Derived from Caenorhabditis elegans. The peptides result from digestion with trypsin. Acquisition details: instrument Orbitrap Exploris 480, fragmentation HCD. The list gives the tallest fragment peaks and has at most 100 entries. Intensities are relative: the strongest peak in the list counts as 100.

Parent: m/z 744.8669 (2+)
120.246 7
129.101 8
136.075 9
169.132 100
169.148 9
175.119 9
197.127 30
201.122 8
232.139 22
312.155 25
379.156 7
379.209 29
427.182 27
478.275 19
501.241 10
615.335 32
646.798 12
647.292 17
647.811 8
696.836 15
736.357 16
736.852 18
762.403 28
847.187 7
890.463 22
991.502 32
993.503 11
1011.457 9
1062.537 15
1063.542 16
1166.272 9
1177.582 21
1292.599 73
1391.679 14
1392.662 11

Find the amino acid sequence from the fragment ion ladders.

The precursor appears at m/z 744.8669 with charge 2+; its neutral mass is 1487.719 Da.

The y-ion series, read from the C-terminus, with a start of 19.018 (water plus a proton):
y1 175.119: +156.101 = R
y2 232.139: +57.020 = G
y3 379.209: +147.070 = F
y4 478.275: +99.066 = V
y5 615.335: +137.060 = H
y6 762.403: +147.068 = F
y7 890.463: +128.060 = Q
y8 991.502: +101.039 = T
y9 1062.537: +71.035 = A
y10 1177.582: +115.045 = D
y11 1292.599: +115.017 = D
y12 1391.679: +99.080 = V
From the final y ion to the full peptide (MH+): 97.05 = P

Reading from the N-terminal end, the b series starts at a proton (1.007):
b2 197.127: +196.120 = possibly P + V
b3 312.155: +115.028 = D
b4 427.182: +115.027 = D
b ion 1011.457: +584.275 = a gap, left open

Peptide: PVDDATQFHVFGR | calculated mass: 1487.716 Da.

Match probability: 0.99
Ion assignments:
| m/z | ion |
|---|---|
| 169.132 | a(2) |
| 175.119 | y(1) |
| 197.127 | b(2) |
| 232.139 | y(2) |
| 312.155 | b(3) |
| 379.209 | y(3) |
| 427.182 | b(4) |
| 478.275 | y(4) |
| 615.335 | y(5) |
| 646.798 | y(11)^2 |
| 736.357 | prec-NH3^2 |
| 762.403 | y(6) |
| 890.463 | y(7) |
| 991.502 | y(8) |
| 1011.457 | b(9) |
| 1062.537 | y(9) |
| 1063.542 | y(9) 13C |
| 1177.582 | y(10) |
| 1292.599 | y(11) |
| 1391.679 | y(12) |